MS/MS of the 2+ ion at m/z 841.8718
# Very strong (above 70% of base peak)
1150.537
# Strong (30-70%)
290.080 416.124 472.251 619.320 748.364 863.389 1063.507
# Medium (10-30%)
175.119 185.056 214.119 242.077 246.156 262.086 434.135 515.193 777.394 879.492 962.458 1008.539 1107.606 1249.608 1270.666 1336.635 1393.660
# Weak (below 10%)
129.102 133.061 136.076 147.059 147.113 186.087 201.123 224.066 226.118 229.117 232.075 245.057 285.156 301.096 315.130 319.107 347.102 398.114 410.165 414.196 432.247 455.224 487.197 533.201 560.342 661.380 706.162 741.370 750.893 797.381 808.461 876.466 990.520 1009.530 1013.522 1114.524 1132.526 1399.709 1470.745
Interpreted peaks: no assignments
Peptide call: unidentified
Neutral mass: 1681.729 Da

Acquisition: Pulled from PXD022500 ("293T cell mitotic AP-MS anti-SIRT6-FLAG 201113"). The specimen is from Homo sapiens. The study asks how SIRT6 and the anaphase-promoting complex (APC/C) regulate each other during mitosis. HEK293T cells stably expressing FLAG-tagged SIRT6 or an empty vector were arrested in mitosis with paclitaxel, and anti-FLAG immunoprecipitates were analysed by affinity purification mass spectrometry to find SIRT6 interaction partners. Digest: trypsin. MS2 spectra: HCD, acquired on Q Exactive HF.